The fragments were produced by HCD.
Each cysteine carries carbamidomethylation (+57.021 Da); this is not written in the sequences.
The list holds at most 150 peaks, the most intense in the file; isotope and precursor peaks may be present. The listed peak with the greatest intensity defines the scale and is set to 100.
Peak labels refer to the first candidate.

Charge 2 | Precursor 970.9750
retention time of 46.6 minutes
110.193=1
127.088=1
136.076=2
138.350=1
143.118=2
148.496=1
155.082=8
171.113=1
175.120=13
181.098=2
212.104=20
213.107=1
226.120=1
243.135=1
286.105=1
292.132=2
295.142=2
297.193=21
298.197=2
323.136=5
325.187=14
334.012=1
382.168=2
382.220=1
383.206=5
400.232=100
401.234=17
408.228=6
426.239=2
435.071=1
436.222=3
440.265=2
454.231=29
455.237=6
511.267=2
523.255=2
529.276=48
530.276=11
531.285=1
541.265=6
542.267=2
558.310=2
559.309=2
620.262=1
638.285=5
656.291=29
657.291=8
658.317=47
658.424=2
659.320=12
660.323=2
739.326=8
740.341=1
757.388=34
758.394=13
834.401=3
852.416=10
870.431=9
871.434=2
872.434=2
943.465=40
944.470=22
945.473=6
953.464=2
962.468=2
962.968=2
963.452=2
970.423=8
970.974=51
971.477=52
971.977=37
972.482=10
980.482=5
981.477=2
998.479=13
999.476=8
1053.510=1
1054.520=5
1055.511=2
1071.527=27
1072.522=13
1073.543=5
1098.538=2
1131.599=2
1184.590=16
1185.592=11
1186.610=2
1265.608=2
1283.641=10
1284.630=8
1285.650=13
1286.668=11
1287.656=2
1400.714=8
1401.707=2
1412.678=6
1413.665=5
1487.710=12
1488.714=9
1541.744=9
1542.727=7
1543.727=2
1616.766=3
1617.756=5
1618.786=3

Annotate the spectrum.
400.23 [y3], 971.48 [precursor 2+ M+1], 970.97 [precursor 2+], 529.28 [y4], 658.32 [y5], 943.47 [y7], 971.98 [precursor 2+ M+2], 757.39 [y6], 656.29 [b7], 454.23 [b5], 1071.53 [y8], 944.47 [y7 M+1], 297.19 [a4], 212.10 [b3], 401.23 [y3 M+1], 325.19 [b4], 1072.52 [y8 M+1], 1285.65 [y10], 998.48 [b10], 175.12 [y1], 758.39 [y6 M+1], 1487.71 [y12], 659.32 [y5 M+1], 530.28 [y4 M+1], 972.48 [precursor 2+ M+3], 852.42 [b9-H2O], 1283.64 [b12], 870.43 [b9], 1488.71 [y12 M+1], 739.33 [b8-H2O], 999.48 [b10 M+1], 657.29 [b7 M+1], 155.08 [b2], 1412.68 [b13], 541.27 [b6], 945.47 [y7 M+2], 455.24 [b5 M+1], 980.48 [b10-H2O], 638.29 [b7-H2O], 383.21 [y3-NH3], 1616.77 [y13], 436.22 [b5-H2O], 511.27 [y4-H2O], 962.47 [precursor-NH3 2+], 426.24 [a5], 298.20 [a4 M+1], 523.26 [b6-H2O], 962.97 [precursor-NH3 2+ M+1], 981.48 [b10-H2O M+1], 660.32 [y5 M+2], 871.43 [b9 M+1], 872.43 [b9 M+2], 143.12 [internal GL-CO], 1265.61 [b12-H2O], 542.27 [b6 M+1], 1053.51 [y8-H2O], 243.14 [internal LE], 382.22 [y3-H2O], 213.11 [b3 M+1], 127.09 [a2], 171.11 [internal GL], 226.12 [internal PQ]

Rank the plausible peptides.
1. PGGLESDTLQWVEEPQR, 0.99

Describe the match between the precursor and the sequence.
The theoretical value, m/z 970.9711, yields a relative error of +4.1 ppm.

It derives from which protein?
C-type lectin domain family 14 member A (CLEC14A, Q86T13), residues 120 to 136.

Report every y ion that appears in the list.
y1, y3, y4, y5, y6, y7, y8, y10, y12 and y13.

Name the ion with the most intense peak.
At m/z 400.232 the ion is y3, which denotes the last 3 residues (PQR), charge 1+.